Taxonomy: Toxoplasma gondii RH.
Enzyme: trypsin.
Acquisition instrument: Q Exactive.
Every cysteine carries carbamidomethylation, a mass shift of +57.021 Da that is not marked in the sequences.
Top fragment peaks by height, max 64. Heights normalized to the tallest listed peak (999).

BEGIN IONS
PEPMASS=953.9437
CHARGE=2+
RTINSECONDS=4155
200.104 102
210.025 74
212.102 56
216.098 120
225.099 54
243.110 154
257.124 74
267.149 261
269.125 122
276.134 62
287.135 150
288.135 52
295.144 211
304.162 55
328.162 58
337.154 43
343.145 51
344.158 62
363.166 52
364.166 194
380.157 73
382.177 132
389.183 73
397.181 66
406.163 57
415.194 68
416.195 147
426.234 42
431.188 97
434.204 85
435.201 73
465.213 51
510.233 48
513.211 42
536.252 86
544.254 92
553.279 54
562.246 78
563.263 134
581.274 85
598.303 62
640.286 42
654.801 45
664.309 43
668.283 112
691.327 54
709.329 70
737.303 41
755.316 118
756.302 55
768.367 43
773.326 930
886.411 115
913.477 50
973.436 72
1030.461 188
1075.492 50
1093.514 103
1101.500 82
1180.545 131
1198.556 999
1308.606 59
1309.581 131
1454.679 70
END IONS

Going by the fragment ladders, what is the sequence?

With m/z 953.9437 and charge 2+, the precursor has a neutral mass of 1905.873 Da.

y series, C-terminal end first, starting from the mass of water plus a proton (19.018):
y2 243.110: +224.092 = possibly H + S (order not shown)
y3 344.158: +101.048 = T
y4 431.188: +87.030 = S
y ion 773.326: +342.138 = a stretch that the mass alone does not identify
y ion 886.411: +113.085 = L/I
y ion 973.436: +87.025 = S
y ion 1030.461: +57.025 = G
y ion 1101.500: +71.039 = A
y ion 1198.556: +97.056 = P
y ion 1454.679: +256.123 = a mass that would fit Q + Q
Delta (MH+ - last y): 452.20 = a stretch that the mass alone does not identify

With a proton (1.007) as the starting point, the b ladder from the N-terminus reads:
b2 295.144: +294.137 = a mass that would fit F + F
b3 382.177: +87.033 = S
b ion 510.233: +128.056 = possibly Q, or A + G (order not shown)
b ion 581.274: +71.041 = A
b ion 709.329: +128.055 = Q

The complement of y 1454.679 lies 71.03 from b 382.177: A
The complement of y 1454.679 lies 57.02 from b 510.233: G

Putting the steps together: [294.137]SAGAQPAGSL[342.138]ST[224.092]. This is not a full sequence. Any L could be I.

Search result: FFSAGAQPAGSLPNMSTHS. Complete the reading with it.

The gap of 294.137 is FF, calculated 294.137.
The gap of 342.138 is PNM, calculated 342.136.
The gap of 224.092 is HS, calculated 224.091.
Whole peptide: calculated 1905.868 Da, measured 1905.873.

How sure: 99%
Peak annotations:
mz,ion
1198.556,y12
773.326,y7
267.149,a2
295.144,b2
364.166,b3-H2O
1030.461,y10
243.110,y2
287.135,internal SAGA
563.263,b6-H2O
382.177,b3
1180.545,y12-H2O
1309.581,y13-NH3
216.098,internal SAG
755.316,y7-H2O
886.411,y8
668.283,internal PNMSTH
200.104,internal AQ
431.188,y4
581.274,b6
1101.500,y11
257.124,internal GAQ
435.201,b4-H2O
973.436,y9
709.329,b7
1454.679,y15
344.158,y3
1308.606,y13-H2O
328.162,internal AGAQ
212.102,internal PN
756.302,y7-NH3
691.327,b7-H2O
225.099,y2-H2O
553.279,a6
363.166,internal FSAG
343.145,internal PNM
510.233,b5
654.801,y13-H2O^2+
426.234,internal PAGSL